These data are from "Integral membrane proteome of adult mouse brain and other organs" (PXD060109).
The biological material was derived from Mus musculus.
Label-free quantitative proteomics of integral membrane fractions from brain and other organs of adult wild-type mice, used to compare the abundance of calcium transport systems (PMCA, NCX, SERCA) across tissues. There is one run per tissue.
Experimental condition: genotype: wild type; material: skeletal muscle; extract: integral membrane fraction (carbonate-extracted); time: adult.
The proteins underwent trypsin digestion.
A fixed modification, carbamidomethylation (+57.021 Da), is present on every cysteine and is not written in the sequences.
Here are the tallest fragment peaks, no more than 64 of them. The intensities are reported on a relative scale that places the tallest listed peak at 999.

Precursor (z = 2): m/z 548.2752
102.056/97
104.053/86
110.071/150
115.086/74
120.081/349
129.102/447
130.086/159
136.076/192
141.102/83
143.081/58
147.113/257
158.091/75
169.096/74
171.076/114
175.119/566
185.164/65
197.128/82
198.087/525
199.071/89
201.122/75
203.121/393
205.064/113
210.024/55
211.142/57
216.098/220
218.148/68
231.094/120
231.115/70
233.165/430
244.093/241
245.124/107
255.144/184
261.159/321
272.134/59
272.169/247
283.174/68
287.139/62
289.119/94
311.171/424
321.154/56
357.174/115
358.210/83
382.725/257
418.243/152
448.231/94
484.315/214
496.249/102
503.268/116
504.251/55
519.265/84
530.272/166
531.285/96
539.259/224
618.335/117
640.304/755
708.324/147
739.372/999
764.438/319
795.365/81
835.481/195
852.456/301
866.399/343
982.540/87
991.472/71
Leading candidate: (fo)-NTIVTSYNR (prob. 75%) / NT(fo)IVTSYNR (prob. 10%)
The fragments leave the site open.
Source protein: Aconitate hydratase, mitochondrial (Aco2, Q99KI0)
Position in protein: 466-474
Species: Mus musculus
Observed mass: 1094.536 Da
Peak assignments (first sequence): 136.076 [Y immonium], 158.091 [y1-NH3], 175.119 [y1], 216.098 [a2], 244.093 [b2], 272.134 [y2-NH3], 357.174 [b3], 539.259 [y4], 640.304 [y5], 739.372 [y6], 852.456 [y7]